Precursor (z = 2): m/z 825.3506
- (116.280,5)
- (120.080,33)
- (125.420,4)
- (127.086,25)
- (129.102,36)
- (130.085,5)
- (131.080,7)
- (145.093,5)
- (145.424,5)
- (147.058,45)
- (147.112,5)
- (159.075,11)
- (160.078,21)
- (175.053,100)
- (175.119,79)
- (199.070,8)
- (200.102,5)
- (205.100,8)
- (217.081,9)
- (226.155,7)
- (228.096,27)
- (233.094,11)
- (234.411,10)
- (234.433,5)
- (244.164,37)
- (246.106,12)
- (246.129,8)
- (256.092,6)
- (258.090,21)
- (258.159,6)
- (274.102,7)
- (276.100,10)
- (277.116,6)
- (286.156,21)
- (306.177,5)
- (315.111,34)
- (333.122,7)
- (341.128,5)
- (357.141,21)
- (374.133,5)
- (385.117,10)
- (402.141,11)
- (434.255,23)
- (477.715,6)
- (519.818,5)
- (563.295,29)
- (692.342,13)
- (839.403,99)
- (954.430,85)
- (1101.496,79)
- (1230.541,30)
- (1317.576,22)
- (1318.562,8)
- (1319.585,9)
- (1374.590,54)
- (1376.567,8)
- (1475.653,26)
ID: (carb)-MTGSEFDFEEMKR (confidence 99%)
Chemical formula: C69H104N18O25S2 | Theoretical neutral mass: 1648.6861 Da | Mass error: +0.3 ppm | Share of listed intensity explained: 75% | Backbone bonds with an ion: 11 of 12 | Species: Homo sapiens | Measured neutral mass: 1648.687 Da
Ion assignments: imm. F 120.08, TG-CO internal 131.08, a1+ 147.06, TG internal 159.08, b1+ 175.05, y1+ 175.12, SE-H2O internal 199.07, SE internal 217.08, TGS-H2O internal 228.10, TGS internal 246.11, GSE-H2O internal 256.09, b2-H2O+ 258.09, GSE internal 274.10, b2+ 276.10, EF internal 277.12, b3-H2O+ 315.11, b3+ 333.12, b4-H2O+ 402.14, y3+ 434.26, y7++ 477.72, y4+ 563.30, y5+ 692.34, y6+ 839.40, y7+ 954.43, y8+ 1101.50, y9+ 1230.54, y10+ 1317.58, y11+ 1374.59, y12+ 1475.65

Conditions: The specimen is from Homo sapiens. Sample details: material: lung tissue; clinical group: lung squamous cell carcinoma tumor; method: label-free LC-MS/MS, Q Exactive, basic reversed-phase fractionation; fraction: bRPLC fraction 09. Protease used: trypsin. These are HCD spectra.